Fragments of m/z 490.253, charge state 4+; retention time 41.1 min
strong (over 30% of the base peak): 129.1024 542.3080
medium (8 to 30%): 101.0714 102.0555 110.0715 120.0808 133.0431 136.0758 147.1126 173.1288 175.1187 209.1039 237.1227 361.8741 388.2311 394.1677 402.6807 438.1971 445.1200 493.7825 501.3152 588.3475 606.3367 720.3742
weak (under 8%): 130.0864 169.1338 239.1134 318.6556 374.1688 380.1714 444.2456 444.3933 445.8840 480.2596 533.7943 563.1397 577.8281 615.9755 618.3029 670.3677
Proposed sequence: LHHAC(cam)QGAPVLRPSVC(cam)R (0.99)
Monoisotopic mass: 1956.9887 Da | Share of listed intensity explained: 50% | Backbone bonds with an ion: 8 of 16 | Species: Homo sapiens | Measured neutral mass: 1956.983 Da
Annotated peaks: 175.12 is y1+, 618.30 is y5+, 444.25 is y7++, 493.78 is y8++, 542.31 is y9++, 361.87 is y9+++, 577.83 is y10++, 606.34 is y11++, 670.37 is y12++, 374.17 is b6++, 402.68 is b7++, 438.20 is b8++, 533.79 is y9-NH3++, 394.17 is b7-NH3++, 209.10 is internal HA, 101.07 is imm. Q, 110.07 is imm. H, 133.04 is imm. C(cam)

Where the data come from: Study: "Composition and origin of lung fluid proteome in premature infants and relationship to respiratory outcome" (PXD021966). The sample material stems from Homo sapiens. Recorded for this sample: material: blood plasma; clinical group: intubated premature infant with lung injury. Digestion enzyme: trypsin. Acquisition details: instrument Q Exactive, fragmentation HCD.